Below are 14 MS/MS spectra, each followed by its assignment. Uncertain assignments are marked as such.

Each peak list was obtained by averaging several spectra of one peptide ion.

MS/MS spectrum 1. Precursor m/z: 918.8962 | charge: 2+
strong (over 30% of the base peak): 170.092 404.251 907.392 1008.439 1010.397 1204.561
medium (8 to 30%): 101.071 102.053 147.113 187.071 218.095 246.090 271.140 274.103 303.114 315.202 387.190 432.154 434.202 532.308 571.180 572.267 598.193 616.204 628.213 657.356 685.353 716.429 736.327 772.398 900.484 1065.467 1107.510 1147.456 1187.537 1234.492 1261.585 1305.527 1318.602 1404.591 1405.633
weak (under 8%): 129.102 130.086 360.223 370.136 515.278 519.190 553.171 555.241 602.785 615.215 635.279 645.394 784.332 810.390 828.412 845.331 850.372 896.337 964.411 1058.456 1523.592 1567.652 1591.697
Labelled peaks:
| m/z | ion |
|---|---|
| 147.113 | y1 |
| 360.223 | y3 |
| 635.279 | y5 |
| 736.327 | y6 |
| 850.372 | y7 |
| 907.392 | y8 |
| 1008.439 | y9 |
| 1107.510 | y10 |
| 1204.561 | y11 |
| 602.785 | y11++ |
| 1318.602 | y12 |
| 1405.633 | y13 |
| 1591.697 | y15 |
| 246.090 | b2 |
| 303.114 | b3 |
| 432.154 | b4 |
| 519.190 | b5 |
| 1305.527 | b13 |
| 129.102 | y1-H2O |
| 130.086 | y1-NH3 |
| 1187.537 | y11-NH3 |
| 615.215 | b6-H2O |
| 616.204 | b6-NH3 |
| 218.095 | a2 |
| 187.071 | internal GE |
| 274.103 | internal GES |
| 102.053 | E immonium |
Likeliest peptide: GM(cam)GESNPVTGNTCD(cam)NVK
Estimated probability: 90%
Runners-up: (cam)-GMGESNPVTGNTCD(cam)NVK - 10%
The doubt is over which residue is modified.
Chemical formula: C71H117N23O30S2
Bonds covered: 14 of 16

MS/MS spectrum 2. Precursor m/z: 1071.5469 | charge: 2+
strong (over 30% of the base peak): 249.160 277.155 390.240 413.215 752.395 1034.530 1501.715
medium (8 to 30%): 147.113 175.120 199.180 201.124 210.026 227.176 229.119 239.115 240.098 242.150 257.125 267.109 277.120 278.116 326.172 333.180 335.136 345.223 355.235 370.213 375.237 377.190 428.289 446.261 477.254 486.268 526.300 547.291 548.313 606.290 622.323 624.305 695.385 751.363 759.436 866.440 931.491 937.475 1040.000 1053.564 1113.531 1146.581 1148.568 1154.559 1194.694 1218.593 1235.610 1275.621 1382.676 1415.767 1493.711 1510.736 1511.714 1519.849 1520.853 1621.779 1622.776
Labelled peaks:
| m/z | ion |
|---|---|
| 147.113 | y1 |
| 413.215 | y3 |
| 526.300 | y4 |
| 752.395 | y6 |
| 866.440 | y7 |
| 937.475 | y8 |
| 1034.530 | y9 |
| 1148.568 | y10 |
| 1235.610 | y11 |
| 1511.714 | y13 |
| 277.155 | b2 |
| 390.240 | b3 |
| 759.436 | b6 |
| 1493.711 | y13-H2O |
| 249.160 | a2 |
| 199.180 | internal LL-CO |
| 227.176 | internal LL |
| 239.115 | internal HE-CO |
| 242.150 | internal LQ |
| 257.125 | internal QQ |
| 267.109 | internal HE |
| 277.120 | internal QF(deam) |
| 355.235 | internal LLQ |
| 370.213 | internal LQQ |
| 477.254 | internal PEIH |
| 606.290 | internal PEIHE |
| 622.323 | internal PANPEI |
Likeliest peptide: YLLLQQF(deam)SNPANPEIHEK
Estimated probability: 99%
Runners-up: none in contention
Chemical formula: C98H148N24O30
Bonds covered: 13 of 17

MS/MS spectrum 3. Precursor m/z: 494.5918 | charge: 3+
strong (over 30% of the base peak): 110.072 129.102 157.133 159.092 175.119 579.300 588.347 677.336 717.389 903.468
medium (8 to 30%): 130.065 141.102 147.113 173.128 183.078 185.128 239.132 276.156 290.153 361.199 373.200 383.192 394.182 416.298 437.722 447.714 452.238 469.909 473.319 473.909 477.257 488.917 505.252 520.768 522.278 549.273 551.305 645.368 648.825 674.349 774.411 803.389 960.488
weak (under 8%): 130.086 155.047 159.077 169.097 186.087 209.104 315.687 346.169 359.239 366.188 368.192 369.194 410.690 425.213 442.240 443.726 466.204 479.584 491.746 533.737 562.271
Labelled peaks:
| m/z | ion |
|---|---|
| 175.119 | y1 |
| 416.298 | y3 |
| 588.347 | y5 |
| 717.389 | y6 |
| 903.468 | y7 |
| 452.238 | y7++ |
| 549.273 | y8++ |
| 648.825 | y10++ |
| 677.336 | y11++ |
| 579.300 | b5 |
| 290.153 | b5++ |
| 383.192 | b6++ |
| 447.714 | b7++ |
| 533.737 | b9++ |
| 443.726 | y7-NH3++ |
| 169.097 | b2-NH3 |
| 368.192 | b4-NH3 |
| 562.271 | b5-NH3 |
| 551.305 | a5 |
| 488.917 | p-NH3+++ |
| 186.087 | internal GQ |
| 394.182 | internal QAH(cam) |
| 110.072 | H immonium |
| 159.092 | W immonium |
Likeliest peptide: KGQAH(cam)WEGDIKR
Estimated probability: 98%
Runners-up: none in contention
Chemical formula: C64H100N22O19
Bonds covered: 8 of 11

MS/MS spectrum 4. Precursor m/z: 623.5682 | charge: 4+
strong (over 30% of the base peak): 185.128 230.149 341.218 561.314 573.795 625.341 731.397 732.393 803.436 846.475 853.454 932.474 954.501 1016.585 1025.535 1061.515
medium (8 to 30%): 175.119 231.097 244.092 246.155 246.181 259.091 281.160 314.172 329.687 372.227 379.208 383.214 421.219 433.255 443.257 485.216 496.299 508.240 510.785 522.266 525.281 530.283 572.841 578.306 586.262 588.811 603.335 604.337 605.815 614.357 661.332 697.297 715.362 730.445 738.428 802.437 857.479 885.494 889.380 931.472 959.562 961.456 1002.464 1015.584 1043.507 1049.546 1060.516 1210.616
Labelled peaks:
| m/z | ion |
|---|---|
| 175.119 | y1 |
| 246.155 | y2 |
| 383.214 | y3 |
| 496.299 | y4 |
| 625.341 | y5 |
| 738.428 | y6 |
| 853.454 | y7 |
| 954.501 | y8 |
| 1025.535 | y9 |
| 1210.616 | y11 |
| 605.815 | y11++ |
| 379.208 | internal IHQ |
Likeliest peptide: VMIHQPLGGY(cam)QGQATDIEIHAR
Estimated probability: 90%
Runners-up: none in contention
Chemical formula: C108H171N33O33S
Bonds covered: 10 of 21

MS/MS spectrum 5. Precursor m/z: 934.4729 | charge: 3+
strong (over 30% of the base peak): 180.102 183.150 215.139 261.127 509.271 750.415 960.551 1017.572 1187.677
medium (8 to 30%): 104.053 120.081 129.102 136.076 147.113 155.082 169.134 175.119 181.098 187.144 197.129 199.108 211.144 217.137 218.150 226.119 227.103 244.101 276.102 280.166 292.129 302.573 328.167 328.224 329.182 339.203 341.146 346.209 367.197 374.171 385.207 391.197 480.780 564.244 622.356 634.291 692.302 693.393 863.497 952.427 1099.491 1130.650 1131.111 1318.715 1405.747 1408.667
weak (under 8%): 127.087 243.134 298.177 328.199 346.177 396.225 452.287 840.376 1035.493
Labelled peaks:
| m/z | ion |
|---|---|
| 147.113 | y1 |
| 218.150 | y2 |
| 346.209 | y3 |
| 509.271 | y4 |
| 622.356 | y5 |
| 693.393 | y6 |
| 750.415 | y7 |
| 863.497 | y8 |
| 960.551 | y9 |
| 480.780 | y9++ |
| 1017.572 | y10 |
| 1130.650 | y11 |
| 1187.677 | y12 |
| 1318.715 | y13 |
| 1405.747 | y14 |
| 261.127 | b2 |
| 634.291 | b5 |
| 952.427 | b7 |
| 1099.491 | b8 |
| 129.102 | y1-H2O |
| 328.199 | y3-H2O |
| 329.182 | y3-NH3 |
| 367.197 | y7-NH3++ |
| 197.129 | b2-CH4SO |
| 1035.493 | b8-CH4SO |
| 127.087 | internal GP-CO |
| 155.082 | internal GP |
| 181.098 | internal PT-H2O |
| 183.150 | internal PI-CO |
| 199.108 | internal PT |
| 211.144 | internal PI |
| 227.103 | internal PE |
| 276.102 | internal SMG |
| 280.166 | internal PTV-H2O |
| 292.129 | internal YQ |
| 298.177 | internal PTV |
| 328.167 | internal FPT-H2O |
| 339.203 | internal PIGA |
| 346.177 | internal FPT |
| 374.171 | internal PEF |
| 385.207 | internal PTVS |
| 452.287 | internal PIGAI |
| 564.244 | internal PEFW(kyn) |
| 692.302 | internal PEFW(kyn)Q |
| 104.053 | M immonium |
| 120.081 | F immonium |
| 136.076 | Y immonium |
Likeliest peptide: LM(ox)PEFW(kyn)QFPTVSMGLGPIGAIYQAK
Estimated probability: 99%
Runners-up: none in contention
Chemical formula: C131H197N29O35S2
Bonds covered: 18 of 24

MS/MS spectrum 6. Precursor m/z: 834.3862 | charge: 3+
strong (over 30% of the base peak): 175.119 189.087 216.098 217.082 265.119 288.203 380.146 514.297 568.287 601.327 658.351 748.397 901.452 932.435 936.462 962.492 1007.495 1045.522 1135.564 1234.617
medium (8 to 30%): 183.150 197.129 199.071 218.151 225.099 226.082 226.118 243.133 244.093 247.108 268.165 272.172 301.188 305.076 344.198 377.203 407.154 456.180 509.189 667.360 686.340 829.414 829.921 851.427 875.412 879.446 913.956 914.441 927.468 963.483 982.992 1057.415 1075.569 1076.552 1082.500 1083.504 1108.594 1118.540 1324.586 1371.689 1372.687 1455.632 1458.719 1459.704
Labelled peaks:
| m/z | ion |
|---|---|
| 175.119 | y1 |
| 288.203 | y2 |
| 514.297 | y4 |
| 601.327 | y5 |
| 748.397 | y6 |
| 879.446 | y7 |
| 936.462 | y8 |
| 1007.495 | y9 |
| 1135.564 | y10 |
| 568.287 | y10++ |
| 1234.617 | y11 |
| 1371.689 | y12 |
| 686.340 | y12++ |
| 217.082 | b2 |
| 380.146 | b3 |
| 509.189 | b4 |
| 1118.540 | y10-NH3 |
| 199.071 | b2-H2O |
| 189.087 | a2 |
| 197.129 | internal PV |
| 243.133 | internal EL |
| 344.198 | internal PVF |
| 456.180 | internal YEY |
| 1372.687 | y12 13C |
Likeliest peptide: SEYEYPVFS(fo)HVQAGMFSPELR
Estimated probability: 90%
Runners-up: S(fo)EYEYPVFSHVQAGMFSPELR - 5%
The doubt is over which residue is modified.
Chemical formula: C114H161N27O35S
Bonds covered: 14 of 20

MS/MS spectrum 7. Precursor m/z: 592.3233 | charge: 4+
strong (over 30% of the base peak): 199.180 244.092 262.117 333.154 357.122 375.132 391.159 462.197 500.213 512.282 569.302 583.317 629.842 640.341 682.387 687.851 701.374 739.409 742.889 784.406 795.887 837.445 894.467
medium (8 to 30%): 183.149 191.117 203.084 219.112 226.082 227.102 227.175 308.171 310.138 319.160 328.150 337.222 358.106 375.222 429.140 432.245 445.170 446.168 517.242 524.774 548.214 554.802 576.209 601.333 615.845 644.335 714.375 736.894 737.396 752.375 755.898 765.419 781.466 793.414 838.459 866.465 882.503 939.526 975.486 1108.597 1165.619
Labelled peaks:
| m/z | ion |
|---|---|
| 375.222 | y3 |
| 512.282 | y4 |
| 583.317 | y5 |
| 682.387 | y6 |
| 882.503 | y8 |
| 1108.597 | y10 |
| 554.802 | y10++ |
| 227.175 | b2 |
| 894.467 | b7 |
| 524.774 | b9++ |
| 629.842 | b11++ |
| 742.889 | b13++ |
| 793.414 | b14++ |
| 784.406 | b14-H2O++ |
| 199.180 | a2 |
| 866.465 | a7 |
| 308.171 | internal VAH |
| 310.138 | internal PET-H2O |
| 328.150 | internal PET |
Likeliest peptide: LIDKTEH(cam)PGPLPETVVAHLDK
Estimated probability: 35%
Runners-up: LIDK(cam)TEHPGPLPETVVAHLDK - 20%; LIDKTE(cam)HPGPLPETVVAHLDK - 10%; LID(cam)KTEHPGPLPETVVAHLDK - 10%
The doubt is over which residue is modified.

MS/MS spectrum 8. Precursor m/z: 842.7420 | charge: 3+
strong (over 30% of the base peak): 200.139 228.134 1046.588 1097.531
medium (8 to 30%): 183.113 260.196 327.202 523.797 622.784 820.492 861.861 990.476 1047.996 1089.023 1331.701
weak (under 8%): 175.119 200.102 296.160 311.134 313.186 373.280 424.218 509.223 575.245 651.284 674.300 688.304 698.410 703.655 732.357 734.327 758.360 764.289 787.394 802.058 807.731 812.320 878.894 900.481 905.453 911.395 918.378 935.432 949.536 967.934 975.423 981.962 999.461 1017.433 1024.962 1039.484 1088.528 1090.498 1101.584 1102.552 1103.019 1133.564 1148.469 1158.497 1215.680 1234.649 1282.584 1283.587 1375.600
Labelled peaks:
| m/z | ion |
|---|---|
| 260.196 | y2 |
| 373.280 | y3 |
| 820.492 | y7 |
| 949.536 | y8 |
| 1046.588 | y9 |
| 523.797 | y9++ |
| 1234.649 | y11 |
| 1331.701 | y12 |
| 228.134 | b2 |
| 327.202 | b3 |
| 935.432 | b8 |
| 787.394 | y14-H2O++ |
| 424.218 | b4-H2O |
| 200.139 | a2 |
| 575.245 | internal PESFN |
Likeliest peptide: NIVDGNH(cam)QMEPGMPESFNVLLK
Estimated probability: 65%
Runners-up: NIVDGNHQM(cam)EPGMPESFNVLLK - 20%
The doubt is over which residue is modified.

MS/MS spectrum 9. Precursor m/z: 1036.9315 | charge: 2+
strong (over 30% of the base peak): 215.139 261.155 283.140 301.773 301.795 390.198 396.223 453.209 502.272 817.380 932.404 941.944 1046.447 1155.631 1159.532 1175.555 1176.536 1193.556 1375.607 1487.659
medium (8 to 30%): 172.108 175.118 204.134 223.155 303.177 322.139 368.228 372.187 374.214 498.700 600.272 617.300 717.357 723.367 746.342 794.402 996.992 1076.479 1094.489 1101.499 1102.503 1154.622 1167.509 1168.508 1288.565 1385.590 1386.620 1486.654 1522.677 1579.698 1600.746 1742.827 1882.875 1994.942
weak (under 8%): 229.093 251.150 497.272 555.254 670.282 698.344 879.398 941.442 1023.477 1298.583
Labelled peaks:
| m/z | ion |
|---|---|
| 175.118 | y1 |
| 303.177 | y2 |
| 374.214 | y3 |
| 502.272 | y4 |
| 617.300 | y5 |
| 746.342 | y6 |
| 817.380 | y7 |
| 932.404 | y8 |
| 1046.447 | y9 |
| 1159.532 | y10 |
| 1288.565 | y11 |
| 453.209 | b5-H2O |
| 600.272 | b6-H2O |
| 215.139 | a2 |
| 229.093 | internal GNG |
Likeliest peptide: EIGNGFS(ph)ELNDAEDQAQR
Estimated probability: 99%
Runners-up: none in contention
Chemical formula: C81H126N25O37P
Bonds covered: 11 of 17

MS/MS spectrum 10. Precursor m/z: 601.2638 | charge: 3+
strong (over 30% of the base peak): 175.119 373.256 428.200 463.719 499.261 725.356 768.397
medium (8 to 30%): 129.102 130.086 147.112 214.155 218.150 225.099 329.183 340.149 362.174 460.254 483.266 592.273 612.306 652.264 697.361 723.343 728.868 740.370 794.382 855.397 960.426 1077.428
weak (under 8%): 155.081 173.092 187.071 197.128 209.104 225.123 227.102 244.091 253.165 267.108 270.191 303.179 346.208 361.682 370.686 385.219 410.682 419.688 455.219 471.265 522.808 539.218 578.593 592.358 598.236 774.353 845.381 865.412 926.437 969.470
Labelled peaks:
| m/z | ion |
|---|---|
| 147.112 | y1 |
| 218.150 | y2 |
| 346.208 | y3 |
| 483.266 | y4 |
| 612.306 | y5 |
| 740.370 | y6 |
| 370.686 | y6++ |
| 855.397 | y7 |
| 428.200 | y7++ |
| 926.437 | y8 |
| 463.719 | y8++ |
| 1077.428 | y9 |
| 539.218 | y9++ |
| 652.264 | y11++ |
| 270.191 | b2 |
| 385.219 | b3 |
| 499.261 | b4 |
| 725.356 | b6 |
| 129.102 | y1-H2O |
| 130.086 | y1-NH3 |
| 329.183 | y3-NH3 |
| 723.343 | y6-NH3 |
| 361.682 | y6-H2O++ |
| 362.174 | y6-NH3++ |
| 419.688 | y7-NH3++ |
| 253.165 | b2-NH3 |
| 471.265 | a4 |
| 697.361 | a6 |
| 187.071 | internal AD |
| 227.102 | internal PE |
| 244.091 | internal DQ |
| 267.108 | internal EH |
Likeliest peptide: LRDNPEC(triox)ADQEHQAK
Estimated probability: 99%
Runners-up: none in contention
Chemical formula: C70H112N24O30S
Bonds covered: 12 of 14

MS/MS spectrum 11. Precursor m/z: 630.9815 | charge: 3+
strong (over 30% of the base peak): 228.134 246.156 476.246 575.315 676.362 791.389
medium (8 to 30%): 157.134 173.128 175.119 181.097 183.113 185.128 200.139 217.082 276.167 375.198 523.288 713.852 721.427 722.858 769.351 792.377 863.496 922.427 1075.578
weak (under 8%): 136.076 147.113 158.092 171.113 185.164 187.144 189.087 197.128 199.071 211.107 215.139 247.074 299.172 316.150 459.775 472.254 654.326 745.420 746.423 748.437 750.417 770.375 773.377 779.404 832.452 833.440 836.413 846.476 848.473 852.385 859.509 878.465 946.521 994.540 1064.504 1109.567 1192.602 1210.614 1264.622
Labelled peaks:
| m/z | ion |
|---|---|
| 175.119 | y1 |
| 246.156 | y2 |
| 375.198 | y3 |
| 476.246 | y4 |
| 575.315 | y5 |
| 676.362 | y6 |
| 791.389 | y7 |
| 922.427 | y8 |
| 1064.504 | y10 |
| 228.134 | b2 |
| 158.092 | y1-NH3 |
| 773.377 | y7-H2O |
| 211.107 | b2-NH3 |
| 200.139 | a2 |
| 189.087 | internal DT-CO |
| 199.071 | internal DT-H2O |
| 217.082 | internal DT |
| 247.074 | internal MD |
| 316.150 | internal DTV |
Likeliest peptide: LNIPM(ox)LS(ac)AAMDTVTEAR
Estimated probability: 98%
Runners-up: none in contention
Chemical formula: C79H135N21O28S2
Bonds covered: 10 of 16

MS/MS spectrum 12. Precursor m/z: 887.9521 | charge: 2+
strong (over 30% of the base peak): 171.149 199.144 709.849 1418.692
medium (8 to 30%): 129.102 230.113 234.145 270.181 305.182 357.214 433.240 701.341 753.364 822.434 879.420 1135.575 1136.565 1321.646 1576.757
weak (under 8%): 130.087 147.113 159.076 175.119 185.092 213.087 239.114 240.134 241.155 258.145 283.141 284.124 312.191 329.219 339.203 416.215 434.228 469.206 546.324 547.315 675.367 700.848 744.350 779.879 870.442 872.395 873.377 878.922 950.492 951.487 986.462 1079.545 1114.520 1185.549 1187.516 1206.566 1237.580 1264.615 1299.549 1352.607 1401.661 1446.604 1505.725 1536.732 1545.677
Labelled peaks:
| m/z | ion |
|---|---|
| 147.113 | y1 |
| 234.145 | y2 |
| 305.182 | y3 |
| 433.240 | y4 |
| 546.324 | y5 |
| 675.367 | y6 |
| 822.434 | y7 |
| 950.492 | y8 |
| 1079.545 | y9 |
| 1136.565 | y10 |
| 1264.615 | y11 |
| 1321.646 | y12 |
| 1418.692 | y13 |
| 709.849 | y13++ |
| 1505.725 | y14 |
| 753.364 | y14++ |
| 1576.757 | y15 |
| 199.144 | b2 |
| 270.181 | b3 |
| 357.214 | b4 |
| 129.102 | y1-H2O |
| 130.087 | y1-NH3 |
| 416.215 | y4-NH3 |
| 1401.661 | y13-NH3 |
| 700.848 | y13-H2O++ |
| 701.341 | y13-NH3++ |
| 779.879 | y15-H2O++ |
| 339.203 | b4-H2O |
| 171.149 | a2 |
| 329.219 | a4 |
| 159.076 | internal AS |
| 185.092 | internal SP |
| 240.134 | internal VAS-H2O |
| 258.145 | internal VAS |
| 283.141 | internal PGQ |
| 469.206 | internal PGQGQ(deam) |
| 951.487 | y8 13C |
Likeliest peptide: VVASPGQGQ(deam)QFEIQASK
Estimated probability: 50%
Runners-up: VVASPGQGQQ(deam)FEIQASK - 35%; VVASPGQ(deam)GQQFEIQASK - 10%
The doubt is over which residue is modified.

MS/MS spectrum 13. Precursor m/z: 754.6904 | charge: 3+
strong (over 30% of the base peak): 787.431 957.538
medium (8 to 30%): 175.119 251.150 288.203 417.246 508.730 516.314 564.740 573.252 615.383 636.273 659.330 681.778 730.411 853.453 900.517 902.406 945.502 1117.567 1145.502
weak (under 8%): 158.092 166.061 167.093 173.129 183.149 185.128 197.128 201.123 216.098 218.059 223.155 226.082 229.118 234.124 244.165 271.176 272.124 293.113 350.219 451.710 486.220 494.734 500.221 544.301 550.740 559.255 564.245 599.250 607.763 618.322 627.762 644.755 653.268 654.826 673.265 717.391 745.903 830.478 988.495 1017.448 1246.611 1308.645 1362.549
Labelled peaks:
| m/z | ion |
|---|---|
| 175.119 | y1 |
| 288.203 | y2 |
| 417.246 | y3 |
| 516.314 | y4 |
| 615.383 | y5 |
| 730.411 | y6 |
| 787.431 | y7 |
| 900.517 | y8 |
| 957.538 | y9 |
| 1117.567 | y10 |
| 1246.611 | y11 |
| 251.150 | b2 |
| 350.219 | b3 |
| 544.301 | b4 |
| 659.330 | b5 |
| 902.406 | b7 |
| 451.710 | b7++ |
| 508.730 | b8++ |
| 1145.502 | b9 |
| 573.252 | b9++ |
| 653.268 | b10++ |
| 1362.549 | b11 |
| 681.778 | b11++ |
| 158.092 | y1-NH3 |
| 271.176 | y2-NH3 |
| 500.221 | b8-NH3++ |
| 564.245 | b9-H2O++ |
| 564.740 | b9-NH3++ |
| 644.755 | b10-NH3++ |
| 673.265 | b11-NH3++ |
| 223.155 | a2 |
| 201.123 | internal VE-CO |
| 218.059 | internal C(cam)G |
| 229.118 | internal VE |
| 272.124 | internal GDV |
Likeliest peptide: LHVH(cam)DENNEC(cam)GIGDVVEIR
Estimated probability: 95%
Runners-up: none in contention
Chemical formula: C93H148N30O34S
Bonds covered: 16 of 18

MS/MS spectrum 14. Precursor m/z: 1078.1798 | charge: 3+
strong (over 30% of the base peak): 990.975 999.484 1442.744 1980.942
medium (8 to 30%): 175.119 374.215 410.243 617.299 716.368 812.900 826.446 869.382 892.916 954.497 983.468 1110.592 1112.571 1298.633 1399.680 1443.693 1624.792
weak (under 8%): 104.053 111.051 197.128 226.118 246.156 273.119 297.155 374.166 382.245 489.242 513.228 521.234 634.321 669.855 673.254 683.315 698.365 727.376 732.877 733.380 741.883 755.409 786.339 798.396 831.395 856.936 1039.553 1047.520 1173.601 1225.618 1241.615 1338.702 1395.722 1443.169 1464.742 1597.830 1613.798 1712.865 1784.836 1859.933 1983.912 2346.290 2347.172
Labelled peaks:
| m/z | ion |
|---|---|
| 175.119 | y1 |
| 246.156 | y2 |
| 374.215 | y3 |
| 489.242 | y4 |
| 617.299 | y5 |
| 716.368 | y6 |
| 831.395 | y7 |
| 999.484 | y9 |
| 1112.571 | y10 |
| 1241.615 | y11 |
| 1298.633 | y12 |
| 1399.680 | y13 |
| 1624.792 | y15 |
| 812.900 | y15++ |
| 1784.836 | y16 |
| 892.916 | y16++ |
| 1980.942 | y18 |
| 990.975 | y18++ |
| 1047.520 | y19++ |
| 197.128 | internal PV |
| 226.118 | internal PQ |
| 273.119 | internal SGQ |
| 374.166 | internal TSGQ |
| 513.228 | internal PQTGE |
| 683.315 | internal PVC(cam)PQT |
| 104.053 | M immonium |
Likeliest peptide: DLGSM(ox)VFTSGQIPVC(cam)PQTGEIPADVQDQAR
Estimated probability: 99%
Runners-up: none in contention
Chemical formula: C136H218N38O49S2
Bonds covered: 16 of 29

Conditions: organism=Escherichia coli. Fragmentation = HCD.